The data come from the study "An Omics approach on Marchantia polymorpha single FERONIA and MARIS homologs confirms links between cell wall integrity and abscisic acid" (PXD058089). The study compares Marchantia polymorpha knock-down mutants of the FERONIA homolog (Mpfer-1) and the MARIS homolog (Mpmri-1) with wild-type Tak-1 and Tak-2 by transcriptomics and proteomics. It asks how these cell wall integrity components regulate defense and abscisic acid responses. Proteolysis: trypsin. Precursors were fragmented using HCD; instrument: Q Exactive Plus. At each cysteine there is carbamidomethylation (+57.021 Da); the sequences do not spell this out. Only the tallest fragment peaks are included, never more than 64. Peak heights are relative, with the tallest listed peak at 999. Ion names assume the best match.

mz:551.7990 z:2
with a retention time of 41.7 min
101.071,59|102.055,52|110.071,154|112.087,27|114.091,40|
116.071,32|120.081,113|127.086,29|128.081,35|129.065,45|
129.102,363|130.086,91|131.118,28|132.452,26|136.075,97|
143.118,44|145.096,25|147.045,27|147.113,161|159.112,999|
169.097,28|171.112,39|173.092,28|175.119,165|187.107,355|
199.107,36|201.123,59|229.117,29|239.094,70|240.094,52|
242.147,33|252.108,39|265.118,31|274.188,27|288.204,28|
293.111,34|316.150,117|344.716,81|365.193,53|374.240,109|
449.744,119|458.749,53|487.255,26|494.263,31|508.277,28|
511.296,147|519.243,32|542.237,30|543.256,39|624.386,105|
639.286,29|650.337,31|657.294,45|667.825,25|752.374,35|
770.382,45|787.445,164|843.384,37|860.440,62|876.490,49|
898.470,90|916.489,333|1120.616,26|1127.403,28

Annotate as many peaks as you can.
ion	m/z
y1 +K	147.113
y3 +NL	374.240
y4 +H	511.296
y5 +L	624.386
y6 +Y	787.445
y7 +E	916.489
y7(2+)	458.749
y8(2+) +V	508.277
b2 +SV	187.107
b3 +E	316.150
y1-H2O	129.102
y1-NH3	130.086
y4-NH3	494.263
y7-H2O	898.470
y7-H2O(2+)	449.744
b2-H2O	169.097
a2	159.112
int VE-CO	201.123
int VE	229.117
int HN	252.108
int EY-CO	265.118
int EY	293.111
int LHN	365.193
int EYLH	543.256
E immonium	102.055
H immonium	110.071
Y immonium	136.075

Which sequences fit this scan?
SVEYLHNLK (0.99)

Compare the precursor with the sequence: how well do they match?
m/z (calc) = 551.7982; error = +1.4 ppm.

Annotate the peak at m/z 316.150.
Assignment for m/z 316.150: b3, i.e. the first 3 residues (SVE), charge 1+.

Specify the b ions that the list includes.
b2 and b3.